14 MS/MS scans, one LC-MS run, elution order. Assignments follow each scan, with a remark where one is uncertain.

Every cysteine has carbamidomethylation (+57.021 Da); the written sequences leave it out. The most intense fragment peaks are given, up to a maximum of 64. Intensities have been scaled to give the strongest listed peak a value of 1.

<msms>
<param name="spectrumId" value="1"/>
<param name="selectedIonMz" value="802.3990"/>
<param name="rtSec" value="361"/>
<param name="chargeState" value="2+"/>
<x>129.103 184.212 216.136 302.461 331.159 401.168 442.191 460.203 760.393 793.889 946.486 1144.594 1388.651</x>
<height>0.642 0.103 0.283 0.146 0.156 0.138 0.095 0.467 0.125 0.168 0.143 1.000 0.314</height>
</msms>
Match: SKDEPTSVNNEQKK, 90%
Labelled peaks: 129.103 (y1-H2O), 216.136 (b2), 331.159 (b3), 442.191 (b4-H2O), 460.203 (b4), 760.393 (y6), 793.889 (parent-NH3 2+), 946.486 (y8), 1144.594 (y10), 1388.651 (y12)

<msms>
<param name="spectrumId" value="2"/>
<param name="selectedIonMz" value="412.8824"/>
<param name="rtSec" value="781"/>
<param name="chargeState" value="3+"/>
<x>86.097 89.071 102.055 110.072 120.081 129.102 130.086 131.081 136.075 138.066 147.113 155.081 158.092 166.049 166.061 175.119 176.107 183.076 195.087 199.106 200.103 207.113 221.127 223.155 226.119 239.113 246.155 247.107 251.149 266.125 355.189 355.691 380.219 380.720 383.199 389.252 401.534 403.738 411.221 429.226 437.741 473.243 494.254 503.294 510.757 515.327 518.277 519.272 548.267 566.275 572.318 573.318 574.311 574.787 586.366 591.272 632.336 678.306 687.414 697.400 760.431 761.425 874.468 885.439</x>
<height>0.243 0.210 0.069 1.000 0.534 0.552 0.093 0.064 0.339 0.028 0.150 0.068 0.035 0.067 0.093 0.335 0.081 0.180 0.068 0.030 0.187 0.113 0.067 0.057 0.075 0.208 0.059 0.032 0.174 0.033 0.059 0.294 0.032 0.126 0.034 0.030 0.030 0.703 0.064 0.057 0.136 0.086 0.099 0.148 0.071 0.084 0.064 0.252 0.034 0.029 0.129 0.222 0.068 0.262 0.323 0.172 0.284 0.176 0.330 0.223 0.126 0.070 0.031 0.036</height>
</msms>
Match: AQYNKENTIR, 99%
Labelled peaks: 86.097 (Imm-L/I), 102.055 (Imm-E), 136.075 (Imm-Y), 158.092 (y1-NH3), 175.119 (y1), 183.076 (b2-NH3), 200.103 (b2), 380.720 (y6 2+), 389.252 (y3), 429.226 (y7-NH3 2+), 437.741 (y7 2+), 503.294 (y4), 510.757 (y8-NH3 2+), 519.272 (y8 2+), 574.787 (y9-NH3 2+), 632.336 (y5), 760.431 (y6), 874.468 (y7)

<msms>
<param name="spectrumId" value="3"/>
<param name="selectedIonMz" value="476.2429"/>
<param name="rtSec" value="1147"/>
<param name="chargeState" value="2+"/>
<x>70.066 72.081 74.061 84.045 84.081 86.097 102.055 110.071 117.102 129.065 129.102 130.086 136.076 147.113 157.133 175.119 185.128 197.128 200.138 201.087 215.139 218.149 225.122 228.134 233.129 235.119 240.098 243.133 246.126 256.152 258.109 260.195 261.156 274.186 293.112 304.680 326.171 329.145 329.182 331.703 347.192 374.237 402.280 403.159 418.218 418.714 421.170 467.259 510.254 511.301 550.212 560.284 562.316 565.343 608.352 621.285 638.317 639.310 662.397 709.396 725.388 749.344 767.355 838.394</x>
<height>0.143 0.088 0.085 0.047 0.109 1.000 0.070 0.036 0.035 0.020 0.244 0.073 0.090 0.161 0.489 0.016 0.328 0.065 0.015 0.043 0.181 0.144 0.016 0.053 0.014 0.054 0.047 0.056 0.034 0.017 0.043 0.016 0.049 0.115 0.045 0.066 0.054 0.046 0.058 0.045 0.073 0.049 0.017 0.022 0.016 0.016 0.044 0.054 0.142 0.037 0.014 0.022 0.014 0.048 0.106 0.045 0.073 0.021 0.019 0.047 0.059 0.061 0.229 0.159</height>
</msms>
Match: LAEQYEAK, 99%
Labelled peaks: 84.045 (Imm-E-H2O), 84.081 (Imm-K-NH3), 86.097 (Imm-L/I), 102.055 (Imm-E), 129.102 (y1-H2O), 130.086 (y1-NH3), 136.076 (Imm-Y), 147.113 (y1), 157.133 (a2), 185.128 (b2), 200.138 (y2-H2O), 201.087 (internal-AE), 218.149 (y2), 240.098 (internal-EQ-H2O), 258.109 (internal-EQ), 293.112 (internal-YE), 329.145 (internal-AEQ), 329.182 (y3-H2O), 347.192 (y3), 403.159 (internal-EQY-H2O), 421.170 (internal-EQY), 510.254 (y4), 550.212 (internal-EQYE), 621.285 (y5-NH3), 638.317 (y5), 749.344 (y6-H2O), 767.355 (y6), 838.394 (y7)
Further peaks fit a co-eluting peptide: EITPHINK [z=2] - 243.133 (b2), 261.156 (y2), 374.237 (y3), 511.301 (y4), 608.352 (y5), 709.396 (y6)

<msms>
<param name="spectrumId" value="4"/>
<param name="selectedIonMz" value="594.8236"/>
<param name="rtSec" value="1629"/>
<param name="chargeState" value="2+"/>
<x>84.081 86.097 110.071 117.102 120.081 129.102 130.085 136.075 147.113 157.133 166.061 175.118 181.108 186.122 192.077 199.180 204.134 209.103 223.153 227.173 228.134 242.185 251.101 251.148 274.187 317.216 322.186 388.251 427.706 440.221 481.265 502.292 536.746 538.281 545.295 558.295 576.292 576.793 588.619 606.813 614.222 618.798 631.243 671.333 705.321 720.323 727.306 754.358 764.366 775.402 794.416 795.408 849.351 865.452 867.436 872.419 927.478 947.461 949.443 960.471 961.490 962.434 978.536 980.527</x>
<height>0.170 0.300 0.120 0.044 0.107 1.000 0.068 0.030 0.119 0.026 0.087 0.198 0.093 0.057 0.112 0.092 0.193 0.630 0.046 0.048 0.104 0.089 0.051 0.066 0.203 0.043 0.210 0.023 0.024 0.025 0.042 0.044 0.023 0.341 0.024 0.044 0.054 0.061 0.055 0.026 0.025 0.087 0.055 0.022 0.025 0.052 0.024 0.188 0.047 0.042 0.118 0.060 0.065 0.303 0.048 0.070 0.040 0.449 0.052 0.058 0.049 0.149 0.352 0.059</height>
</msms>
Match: IKGDCLNAIGK, 99%
Labelled peaks: 84.081 (Imm-K-NH3), 86.097 (Imm-L/I), 129.102 (y1-H2O), 130.085 (y1-NH3), 147.113 (y1), 186.122 (y2-H2O), 204.134 (y2), 242.185 (b2), 317.216 (y3), 388.251 (y4), 427.706 (b8-H2O 2+), 502.292 (y5), 538.281 (y10 2+), 775.402 (y7), 872.419 (b8), 947.461 (y9)

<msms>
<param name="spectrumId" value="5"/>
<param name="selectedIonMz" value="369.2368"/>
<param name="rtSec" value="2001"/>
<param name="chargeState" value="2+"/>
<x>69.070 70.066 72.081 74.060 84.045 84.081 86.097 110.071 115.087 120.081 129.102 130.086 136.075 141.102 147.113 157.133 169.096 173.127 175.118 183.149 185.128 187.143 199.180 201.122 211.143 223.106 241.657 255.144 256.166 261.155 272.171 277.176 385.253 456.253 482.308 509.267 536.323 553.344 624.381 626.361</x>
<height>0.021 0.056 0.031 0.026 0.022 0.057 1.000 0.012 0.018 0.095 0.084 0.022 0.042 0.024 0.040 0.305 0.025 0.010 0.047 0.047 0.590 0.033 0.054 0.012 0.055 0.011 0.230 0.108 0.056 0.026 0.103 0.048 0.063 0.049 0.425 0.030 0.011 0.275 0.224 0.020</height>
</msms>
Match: IAAPLPR, 99%
Labelled peaks: 70.066 (Imm-P), 86.097 (Imm-L/I), 141.102 (internal-AP-CO), 157.133 (a2), 169.096 (internal-AP), 175.118 (y1), 183.149 (internal-PL-CO), 185.128 (b2), 211.143 (internal-PL), 241.657 (y4 2+), 255.144 (y2-NH3), 256.166 (b3), 272.171 (y2), 277.176 (y5 2+), 385.253 (y3), 482.308 (y4), 536.323 (y5-NH3), 553.344 (y5), 624.381 (y6)

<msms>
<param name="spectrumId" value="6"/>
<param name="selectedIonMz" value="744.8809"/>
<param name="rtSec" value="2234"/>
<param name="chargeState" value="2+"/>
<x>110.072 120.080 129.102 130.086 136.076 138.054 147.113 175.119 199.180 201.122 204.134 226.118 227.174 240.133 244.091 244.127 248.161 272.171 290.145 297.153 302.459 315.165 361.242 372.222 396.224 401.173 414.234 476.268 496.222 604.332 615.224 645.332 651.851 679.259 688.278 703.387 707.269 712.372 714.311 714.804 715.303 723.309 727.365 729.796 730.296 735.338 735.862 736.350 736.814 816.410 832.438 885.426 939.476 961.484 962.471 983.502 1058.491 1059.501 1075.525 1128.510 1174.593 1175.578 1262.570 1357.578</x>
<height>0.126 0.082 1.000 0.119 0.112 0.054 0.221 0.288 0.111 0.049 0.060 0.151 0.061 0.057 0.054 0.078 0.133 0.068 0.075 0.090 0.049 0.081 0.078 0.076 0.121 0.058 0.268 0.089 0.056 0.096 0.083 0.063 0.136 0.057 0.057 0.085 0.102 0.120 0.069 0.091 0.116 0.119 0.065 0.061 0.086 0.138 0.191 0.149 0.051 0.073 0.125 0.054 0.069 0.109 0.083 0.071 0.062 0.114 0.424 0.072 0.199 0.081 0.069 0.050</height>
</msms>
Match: ADKVNEEVQDLTK, 99%
Labelled peaks: 129.102 (y1-H2O), 130.086 (y1-NH3), 147.113 (y1), 248.161 (y2), 297.153 (b3-H2O), 315.165 (b3), 361.242 (y3), 396.224 (b4-H2O), 414.234 (b4), 476.268 (y4), 604.332 (y5), 651.851 (y11 2+), 703.387 (y6), 735.862 (parent-H2O 2+), 832.438 (y7), 885.426 (b8), 961.484 (y8), 1058.491 (y9-NH3), 1075.525 (y9), 1128.510 (b10), 1174.593 (y10)

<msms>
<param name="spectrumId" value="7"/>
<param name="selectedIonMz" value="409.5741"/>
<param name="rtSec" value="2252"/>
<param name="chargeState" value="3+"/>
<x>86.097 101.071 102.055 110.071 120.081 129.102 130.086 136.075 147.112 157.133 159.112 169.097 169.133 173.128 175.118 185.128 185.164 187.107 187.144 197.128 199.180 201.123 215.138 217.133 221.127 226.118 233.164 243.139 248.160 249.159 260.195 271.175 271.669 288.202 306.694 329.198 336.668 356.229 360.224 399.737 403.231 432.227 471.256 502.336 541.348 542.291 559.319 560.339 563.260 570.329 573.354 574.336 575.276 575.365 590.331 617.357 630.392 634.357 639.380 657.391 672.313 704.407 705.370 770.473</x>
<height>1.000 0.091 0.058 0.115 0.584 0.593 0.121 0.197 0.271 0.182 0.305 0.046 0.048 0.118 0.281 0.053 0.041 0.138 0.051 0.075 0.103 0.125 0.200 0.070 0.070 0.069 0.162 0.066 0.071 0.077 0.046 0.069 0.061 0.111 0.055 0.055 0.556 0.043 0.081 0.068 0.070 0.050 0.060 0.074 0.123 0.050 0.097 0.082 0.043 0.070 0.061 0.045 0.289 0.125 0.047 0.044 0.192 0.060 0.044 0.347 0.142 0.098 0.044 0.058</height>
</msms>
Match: VDNKIPSLGGVK, 90%
Labelled peaks: 86.097 (Imm-L/I), 129.102 (y1-H2O), 130.086 (y1-NH3), 147.112 (y1), 187.107 (a2), 271.669 (y6-H2O 2+), 329.198 (y7 2+), 356.229 (internal-NKI), 360.224 (y4), 471.256 (internal-DNKI), 560.339 (y6), 570.329 (b5), 639.380 (y7-H2O), 657.391 (y7), 770.473 (y8)

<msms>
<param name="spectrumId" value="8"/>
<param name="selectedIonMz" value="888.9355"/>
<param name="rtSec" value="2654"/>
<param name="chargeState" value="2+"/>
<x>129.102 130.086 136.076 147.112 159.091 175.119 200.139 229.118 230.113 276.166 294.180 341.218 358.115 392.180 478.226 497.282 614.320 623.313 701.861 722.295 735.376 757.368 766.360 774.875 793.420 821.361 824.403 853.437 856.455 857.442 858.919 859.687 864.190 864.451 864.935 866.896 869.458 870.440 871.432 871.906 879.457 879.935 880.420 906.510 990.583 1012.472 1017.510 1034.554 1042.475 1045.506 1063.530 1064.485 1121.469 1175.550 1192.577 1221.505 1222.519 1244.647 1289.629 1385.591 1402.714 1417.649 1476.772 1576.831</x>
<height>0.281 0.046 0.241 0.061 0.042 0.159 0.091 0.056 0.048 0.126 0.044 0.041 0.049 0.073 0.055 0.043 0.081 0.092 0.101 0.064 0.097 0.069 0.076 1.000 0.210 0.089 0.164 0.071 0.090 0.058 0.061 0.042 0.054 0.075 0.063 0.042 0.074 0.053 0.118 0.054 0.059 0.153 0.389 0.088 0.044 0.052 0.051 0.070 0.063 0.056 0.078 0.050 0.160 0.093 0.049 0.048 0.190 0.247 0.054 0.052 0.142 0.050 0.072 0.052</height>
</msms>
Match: IDWYHNGRPFATGSR, 60%
Labelled peaks: 136.076 (Imm-Y), 159.091 (Imm-W), 175.119 (y1), 229.118 (b2), 230.113 (internal-ATG), 735.376 (y7), 766.360 (y13-NH3 2+), 774.875 (y13 2+), 879.935 (parent-H2O 2+), 880.420 (parent-NH3 2+), 1042.475 (b8), 1045.506 (y10-NH3)
Further peaks fit a co-eluting peptide: AKVNSQLQIGLGYQQK [z=2] - 147.112 (y1), 200.139 (b2), 623.313 (y5), 793.420 (y7), 1034.554 (y9), 1476.772 (y13)

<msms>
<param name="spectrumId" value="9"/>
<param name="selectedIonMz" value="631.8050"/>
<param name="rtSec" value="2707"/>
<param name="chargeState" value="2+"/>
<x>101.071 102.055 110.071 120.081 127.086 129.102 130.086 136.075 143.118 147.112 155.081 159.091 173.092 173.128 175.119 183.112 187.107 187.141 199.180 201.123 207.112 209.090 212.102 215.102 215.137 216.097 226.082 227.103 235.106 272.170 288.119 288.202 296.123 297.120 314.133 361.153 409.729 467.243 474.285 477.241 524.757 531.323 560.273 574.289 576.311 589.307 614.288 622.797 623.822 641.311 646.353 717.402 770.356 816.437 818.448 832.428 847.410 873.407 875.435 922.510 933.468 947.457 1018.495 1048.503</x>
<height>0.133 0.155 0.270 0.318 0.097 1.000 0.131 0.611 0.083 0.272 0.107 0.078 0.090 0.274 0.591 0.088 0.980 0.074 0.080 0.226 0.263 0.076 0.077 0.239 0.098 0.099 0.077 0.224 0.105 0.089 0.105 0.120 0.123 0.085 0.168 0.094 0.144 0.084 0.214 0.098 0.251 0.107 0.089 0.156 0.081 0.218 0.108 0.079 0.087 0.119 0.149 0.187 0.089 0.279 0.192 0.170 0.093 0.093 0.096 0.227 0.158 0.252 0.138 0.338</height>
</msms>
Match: DVDDTKDWIR, 99%
Labelled peaks: 159.091 (Imm-W), 175.119 (y1), 187.107 (a2), 215.102 (b2), 288.202 (y2), 409.729 (y6 2+), 467.243 (y7 2+), 474.285 (y3), 524.757 (y8 2+), 574.289 (y9 2+), 589.307 (y4), 622.797 (parent-H2O 2+), 717.402 (y5), 818.448 (y6), 933.468 (y7), 1048.503 (y8)

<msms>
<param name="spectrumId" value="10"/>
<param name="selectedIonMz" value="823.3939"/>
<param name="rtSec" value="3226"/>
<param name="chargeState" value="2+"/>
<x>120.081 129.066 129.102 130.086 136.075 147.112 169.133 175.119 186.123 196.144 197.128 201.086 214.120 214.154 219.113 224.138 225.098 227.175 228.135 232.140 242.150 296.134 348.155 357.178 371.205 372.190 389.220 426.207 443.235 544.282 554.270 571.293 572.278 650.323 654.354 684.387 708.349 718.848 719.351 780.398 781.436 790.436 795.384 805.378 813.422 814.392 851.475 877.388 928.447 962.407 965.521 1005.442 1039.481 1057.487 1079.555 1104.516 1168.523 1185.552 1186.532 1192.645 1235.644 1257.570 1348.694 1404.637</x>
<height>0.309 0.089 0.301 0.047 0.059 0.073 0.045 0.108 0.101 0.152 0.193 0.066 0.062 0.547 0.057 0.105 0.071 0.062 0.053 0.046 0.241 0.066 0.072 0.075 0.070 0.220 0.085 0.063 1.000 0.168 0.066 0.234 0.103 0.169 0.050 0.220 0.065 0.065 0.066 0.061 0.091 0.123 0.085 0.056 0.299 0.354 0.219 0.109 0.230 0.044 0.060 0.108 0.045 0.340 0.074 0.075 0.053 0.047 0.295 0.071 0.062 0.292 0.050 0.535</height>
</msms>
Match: QIFAEEDELQPNGR, 99%
Labelled peaks: 120.081 (Imm-F), 175.119 (y1), 201.086 (internal-AE), 214.154 (a2), 219.113 (internal-FA), 224.138 (b2-H2O), 232.140 (y2), 242.150 (b2), 348.155 (internal-FAE), 371.205 (b3-H2O), 372.190 (b3-NH3), 389.220 (b3), 426.207 (y4-NH3), 443.235 (y4), 554.270 (y5-NH3), 571.293 (y5), 572.278 (b5-NH3), 813.422 (y7), 814.392 (parent-H2O 2+), 928.447 (y8), 962.407 (b8), 1039.481 (y9-H2O), 1057.487 (y9), 1168.523 (y10-H2O), 1185.552 (b10-H2O), 1186.532 (y10), 1257.570 (y11), 1404.637 (y12)

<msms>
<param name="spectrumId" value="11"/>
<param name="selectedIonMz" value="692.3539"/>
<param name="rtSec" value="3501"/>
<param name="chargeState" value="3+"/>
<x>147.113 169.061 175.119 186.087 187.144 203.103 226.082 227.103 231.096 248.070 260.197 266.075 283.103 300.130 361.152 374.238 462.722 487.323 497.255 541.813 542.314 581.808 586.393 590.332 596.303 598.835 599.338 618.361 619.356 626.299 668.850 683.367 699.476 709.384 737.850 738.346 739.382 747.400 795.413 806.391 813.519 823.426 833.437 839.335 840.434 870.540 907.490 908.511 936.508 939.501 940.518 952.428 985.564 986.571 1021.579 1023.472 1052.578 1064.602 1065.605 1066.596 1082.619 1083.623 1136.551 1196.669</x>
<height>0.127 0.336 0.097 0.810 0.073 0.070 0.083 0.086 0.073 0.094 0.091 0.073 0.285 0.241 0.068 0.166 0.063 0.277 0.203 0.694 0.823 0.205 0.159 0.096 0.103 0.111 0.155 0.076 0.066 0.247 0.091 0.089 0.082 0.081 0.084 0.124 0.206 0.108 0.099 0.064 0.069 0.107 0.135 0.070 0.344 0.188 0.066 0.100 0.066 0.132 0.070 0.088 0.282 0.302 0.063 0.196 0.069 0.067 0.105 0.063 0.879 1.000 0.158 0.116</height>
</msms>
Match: TEDEIHNIALVTLEGHQR, 99%
Labelled peaks: 175.119 (y1), 203.103 (a2), 231.096 (b2), 497.255 (y4), 626.299 (y5), 668.850 (b12 2+), 739.382 (y6), 840.434 (y7), 939.501 (y8), 952.428 (b8), 1023.472 (b9), 1052.578 (y9), 1136.551 (b10)

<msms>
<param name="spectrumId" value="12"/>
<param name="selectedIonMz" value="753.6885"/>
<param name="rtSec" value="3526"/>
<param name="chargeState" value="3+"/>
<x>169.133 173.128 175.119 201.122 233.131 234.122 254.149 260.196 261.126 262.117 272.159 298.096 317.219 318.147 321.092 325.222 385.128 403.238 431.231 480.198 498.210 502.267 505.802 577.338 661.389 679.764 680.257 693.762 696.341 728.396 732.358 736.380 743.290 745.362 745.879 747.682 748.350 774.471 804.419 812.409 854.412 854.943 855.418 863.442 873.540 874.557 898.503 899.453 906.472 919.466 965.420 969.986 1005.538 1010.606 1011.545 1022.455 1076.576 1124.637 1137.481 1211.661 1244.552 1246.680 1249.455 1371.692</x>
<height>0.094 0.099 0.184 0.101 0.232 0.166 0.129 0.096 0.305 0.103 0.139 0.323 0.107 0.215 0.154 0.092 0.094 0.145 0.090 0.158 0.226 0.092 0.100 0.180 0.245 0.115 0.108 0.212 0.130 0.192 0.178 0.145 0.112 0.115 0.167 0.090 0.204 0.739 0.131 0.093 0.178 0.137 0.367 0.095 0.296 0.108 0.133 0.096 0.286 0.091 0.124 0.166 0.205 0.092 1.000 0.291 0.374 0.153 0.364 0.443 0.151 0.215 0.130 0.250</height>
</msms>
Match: (+42.01)-MM(+15.99)TETHMNTNHVLSSGLGLK, 50%; (+42.01)-M(+15.99)MTETHMNTNHVLSSGLGLK, 45%
Labelled peaks for the leading candidate: 260.196 (y2), 317.219 (y3), 321.092 (b2), 505.802 (y10 2+), 661.389 (y7), 693.762 (b11 2+), 732.358 (parent-CH4SO 3+), 743.290 (b12 2+), 747.682 (parent-H2O 3+), 774.471 (y8), 804.419 (y15 2+), 854.943 (y16 2+), 873.540 (y9), 919.466 (y17 2+), 969.986 (y18 2+), 1010.606 (y10), 1124.637 (y11), 1249.455 (b10)

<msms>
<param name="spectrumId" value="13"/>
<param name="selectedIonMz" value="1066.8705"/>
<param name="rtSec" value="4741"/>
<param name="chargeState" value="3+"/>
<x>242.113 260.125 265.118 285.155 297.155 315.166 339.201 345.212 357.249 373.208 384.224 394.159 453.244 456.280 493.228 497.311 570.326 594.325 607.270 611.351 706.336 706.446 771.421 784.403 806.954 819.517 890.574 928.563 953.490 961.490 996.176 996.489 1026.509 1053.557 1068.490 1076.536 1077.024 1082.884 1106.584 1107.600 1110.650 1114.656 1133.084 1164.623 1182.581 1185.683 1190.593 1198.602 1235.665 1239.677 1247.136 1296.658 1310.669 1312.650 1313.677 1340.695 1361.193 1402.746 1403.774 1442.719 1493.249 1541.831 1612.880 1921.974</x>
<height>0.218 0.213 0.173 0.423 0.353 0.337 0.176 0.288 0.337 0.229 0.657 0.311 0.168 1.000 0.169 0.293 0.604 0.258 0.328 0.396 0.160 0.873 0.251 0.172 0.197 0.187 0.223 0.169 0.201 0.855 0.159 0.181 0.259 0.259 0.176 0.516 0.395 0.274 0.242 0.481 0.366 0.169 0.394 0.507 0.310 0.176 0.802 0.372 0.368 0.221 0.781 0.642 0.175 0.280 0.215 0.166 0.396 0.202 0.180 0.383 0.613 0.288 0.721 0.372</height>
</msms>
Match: NVTYEVIDITEPGKEAEKEYMQLNSVAK, 90%
Labelled peaks: 297.155 (b3-H2O), 315.166 (b3), 394.159 (internal-TYE), 493.228 (internal-VTYE), 607.270 (b5), 706.336 (b6), 961.490 (y17 2+), 1053.557 (y9), 1076.536 (y19 2+), 1133.084 (y20 2+), 1182.581 (y10), 1190.593 (y21 2+), 1247.136 (y22 2+), 1296.658 (y23 2+), 1310.669 (y11), 1361.193 (y24 2+), 1442.719 (y25 2+), 1493.249 (y26 2+), 1921.974 (y17)

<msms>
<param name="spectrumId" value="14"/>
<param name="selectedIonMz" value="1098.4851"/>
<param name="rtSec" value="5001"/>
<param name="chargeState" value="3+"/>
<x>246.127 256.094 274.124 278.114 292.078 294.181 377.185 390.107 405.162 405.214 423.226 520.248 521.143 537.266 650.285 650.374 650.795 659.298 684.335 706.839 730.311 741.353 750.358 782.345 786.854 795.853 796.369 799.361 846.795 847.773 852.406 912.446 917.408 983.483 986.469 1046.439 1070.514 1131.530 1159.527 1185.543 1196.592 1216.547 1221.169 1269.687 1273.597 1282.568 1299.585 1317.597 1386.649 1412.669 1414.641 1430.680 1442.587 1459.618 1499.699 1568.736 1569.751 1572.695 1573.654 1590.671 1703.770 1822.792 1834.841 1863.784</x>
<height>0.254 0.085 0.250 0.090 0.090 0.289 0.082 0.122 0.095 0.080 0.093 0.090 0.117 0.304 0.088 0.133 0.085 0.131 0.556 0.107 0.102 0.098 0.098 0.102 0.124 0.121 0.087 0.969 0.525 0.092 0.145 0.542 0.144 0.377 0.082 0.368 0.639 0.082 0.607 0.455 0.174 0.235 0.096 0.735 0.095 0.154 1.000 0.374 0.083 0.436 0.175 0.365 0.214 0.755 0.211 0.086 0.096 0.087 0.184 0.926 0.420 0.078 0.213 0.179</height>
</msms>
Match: GSEYETLHELGTICIMCNDSAIDFNEFK, 99%
Labelled peaks: 246.127 (internal-IC-CO), 256.094 (b3-H2O), 274.124 (internal-IC), 292.078 (internal-MC), 294.181 (y2), 390.107 (internal-CND), 405.162 (internal-CIM), 405.214 (y3-H2O), 423.226 (y3), 537.266 (y4), 659.298 (b12 2+), 684.335 (y5), 706.839 (b13-H2O 2+), 730.311 (y12 2+), 786.854 (b14-H2O 2+), 795.853 (b14 2+), 799.361 (y6), 852.406 (b15 2+), 912.446 (y7), 917.408 (b8), 983.483 (y8), 1046.439 (b9), 1070.514 (y9), 1131.530 (a10), 1159.527 (b10), 1185.543 (y10), 1216.547 (b11), 1282.568 (y11-NH3), 1299.585 (y11), 1317.597 (b12), 1412.669 (b13-H2O), 1430.680 (b13), 1442.587 (y12-NH3), 1459.618 (y12), 1572.695 (b14-H2O), 1834.841 (b16), 1863.784 (y15)

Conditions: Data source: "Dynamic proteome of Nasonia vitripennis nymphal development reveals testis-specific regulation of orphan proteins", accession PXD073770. Origin (species): Nasonia vitripennis. The digest was prepared with trypsin. The instrument was Q Exactive HF.